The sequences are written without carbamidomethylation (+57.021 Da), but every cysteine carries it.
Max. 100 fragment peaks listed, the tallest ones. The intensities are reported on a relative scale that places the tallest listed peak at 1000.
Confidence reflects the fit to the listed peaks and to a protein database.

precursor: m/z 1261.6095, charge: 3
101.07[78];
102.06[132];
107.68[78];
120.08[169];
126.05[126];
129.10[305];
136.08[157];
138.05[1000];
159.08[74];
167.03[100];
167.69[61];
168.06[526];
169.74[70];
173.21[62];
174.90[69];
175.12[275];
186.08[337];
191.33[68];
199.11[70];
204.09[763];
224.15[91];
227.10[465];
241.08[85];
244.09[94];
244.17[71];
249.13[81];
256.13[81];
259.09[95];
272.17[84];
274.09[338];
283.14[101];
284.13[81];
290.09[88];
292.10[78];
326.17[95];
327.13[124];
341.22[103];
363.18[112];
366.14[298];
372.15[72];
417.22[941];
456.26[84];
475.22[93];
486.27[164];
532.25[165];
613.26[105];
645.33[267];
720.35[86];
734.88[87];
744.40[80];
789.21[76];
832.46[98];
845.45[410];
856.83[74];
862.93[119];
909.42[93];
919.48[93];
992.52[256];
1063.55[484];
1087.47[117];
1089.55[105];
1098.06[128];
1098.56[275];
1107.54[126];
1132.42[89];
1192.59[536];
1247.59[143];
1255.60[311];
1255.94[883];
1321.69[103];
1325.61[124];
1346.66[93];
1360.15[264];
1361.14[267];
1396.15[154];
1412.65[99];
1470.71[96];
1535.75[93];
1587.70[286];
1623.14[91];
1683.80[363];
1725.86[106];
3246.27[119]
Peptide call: RTVEGGSSSVFSMFDQTQIQEFKEAFTVIDQNR via the M+1 peak
Assignment confidence: probable, 85%
Lower-ranked matches: nothing close
Mods: none
Backbone bonds with an ion: 15 of 32
Protein: Myosin regulatory light chain 11 (MYL11, Q96A32)
Position in protein: 9-41
Neutral mass: 3781.807 Da (M+1 peak)
Ions assigned:
* 175.12 = y1
* 417.22 = y3
* 532.25 = y4
* 645.33 = y5
* 744.40 = y6
* 845.45 = y7
* 992.52 = y8
* 1063.55 = y9
* 1192.59 = y10
* 862.93 = y14^2
* 919.48 = y15^2
* 1098.06 = y18^2
* 486.27 = b4
* 1107.54 = b11
* 1325.61 = b13
* 1587.70 = b15
* 1360.15 = b24^2
* 1255.60 = p-17^3
* 244.09 = EGG internal
* 101.07 = immonium Q
* 102.06 = immonium E
* 120.08 = immonium F
* 1098.56 = y18^2 13C
* 1255.94 = p-17^3 13C

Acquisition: Sample origin: Homo sapiens. Protease used: trypsin. For these spectra the fragmentation method was HCD.